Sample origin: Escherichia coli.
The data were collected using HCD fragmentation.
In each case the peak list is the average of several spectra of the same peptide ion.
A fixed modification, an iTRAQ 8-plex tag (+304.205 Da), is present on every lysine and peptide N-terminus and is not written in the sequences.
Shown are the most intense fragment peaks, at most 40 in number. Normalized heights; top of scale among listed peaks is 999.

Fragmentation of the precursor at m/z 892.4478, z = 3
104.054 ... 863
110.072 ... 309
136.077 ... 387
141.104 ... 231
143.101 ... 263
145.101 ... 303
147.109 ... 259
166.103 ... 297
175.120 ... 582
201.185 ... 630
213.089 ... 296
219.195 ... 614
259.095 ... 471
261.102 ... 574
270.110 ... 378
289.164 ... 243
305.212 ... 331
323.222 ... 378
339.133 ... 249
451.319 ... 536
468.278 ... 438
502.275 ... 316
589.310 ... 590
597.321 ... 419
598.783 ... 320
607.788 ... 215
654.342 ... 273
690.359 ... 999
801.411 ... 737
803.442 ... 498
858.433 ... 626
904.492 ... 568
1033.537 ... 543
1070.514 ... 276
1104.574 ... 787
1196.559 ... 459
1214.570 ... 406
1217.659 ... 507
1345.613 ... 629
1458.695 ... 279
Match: YEGFGPN(+0.98)GSMIIAETLTSNVNR [firm, 99%]
Elemental formula: C109[13C]7H183N30[15N]O39S; Explained intensity: 69%; Backbone bonds with an ion: 18 of 21; Species: Escherichia coli; Residues the ladder does not order: P6-N7, G8-S9, N19-V20
Assigned peaks: 175.12 y(1) | 289.16 y(2) | 502.28 y(4) | 589.31 y(5) | 690.36 y(6) | 803.44 y(7) | 904.49 y(8) | 1033.54 y(9) | 1104.57 y(10) | 1217.66 y(11) | 468.28 b(1) | 597.32 b(2) | 654.34 b(3) | 801.41 b(4) | 858.43 b(5) | 1070.51 b(7) | 1214.57 b(9) | 1345.61 b(10) | 1458.70 b(11) | 1196.56 b(9)-H2O | 213.09 int. PN(+0.98) | 270.11 int. GPN(+0.98) | 104.05 immonium M | 136.08 immonium Y | 305.21 intact tag